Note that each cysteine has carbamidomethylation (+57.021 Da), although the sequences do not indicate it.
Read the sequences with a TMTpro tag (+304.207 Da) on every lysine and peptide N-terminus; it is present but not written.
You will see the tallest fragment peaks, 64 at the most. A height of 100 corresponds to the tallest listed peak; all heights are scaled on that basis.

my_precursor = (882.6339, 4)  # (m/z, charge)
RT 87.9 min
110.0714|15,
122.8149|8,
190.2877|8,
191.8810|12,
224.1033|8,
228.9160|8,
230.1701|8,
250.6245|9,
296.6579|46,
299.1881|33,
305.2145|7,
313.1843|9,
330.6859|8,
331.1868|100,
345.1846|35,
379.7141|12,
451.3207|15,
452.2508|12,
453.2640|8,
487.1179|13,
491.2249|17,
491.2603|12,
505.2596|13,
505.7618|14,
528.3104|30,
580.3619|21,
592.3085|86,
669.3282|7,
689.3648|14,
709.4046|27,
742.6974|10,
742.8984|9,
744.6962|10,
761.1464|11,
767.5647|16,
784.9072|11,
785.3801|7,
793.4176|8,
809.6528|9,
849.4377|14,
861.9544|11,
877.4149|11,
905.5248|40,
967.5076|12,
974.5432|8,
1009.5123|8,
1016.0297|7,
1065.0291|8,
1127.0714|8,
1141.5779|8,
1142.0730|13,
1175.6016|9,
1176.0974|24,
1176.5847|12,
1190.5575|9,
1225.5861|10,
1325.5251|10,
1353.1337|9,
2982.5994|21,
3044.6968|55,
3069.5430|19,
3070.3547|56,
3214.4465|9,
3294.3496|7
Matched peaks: y1 +K (451.3207); y2 +E (580.3619); y3 +E (709.4046); y5 +PV (905.5248); y5^2 (453.2640); y8^2 +HQS[+79.9663] (669.3282); b1 +M[+15.9949] (452.2508); y6-H3PO4 (974.5432); b3-H3PO4 (592.3085); b4-H3PO4 (689.3648); H immonium (110.0714); whole tag (305.2145)
Candidate sequences:
1) M[+15.9949]AS[+79.9663]PPPS[+79.9663]GPPSAAHT[+79.9663]PFHQS[+79.9663]PVEEK (confidence 0.50)
2) M[+15.9949]AS[+79.9663]PPPSGPPS[+79.9663]AAHT[+79.9663]PFHQS[+79.9663]PVEEK (confidence 0.35)
3) M[+15.9949]AS[+79.9663]PPPS[+79.9663]GPPS[+79.9663]AAHTPFHQS[+79.9663]PVEEK (confidence 0.05)
Neutral mass: 3526.506 Da

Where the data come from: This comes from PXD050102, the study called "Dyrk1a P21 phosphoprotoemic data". Sample: Mus musculus. Experimental condition: material: whole brain; time: postnatal day 21; extract: phosphopeptide immunoaffinity enrichment. The digesting enzyme was trypsin. Run on Orbitrap Fusion, fragmented with HCD.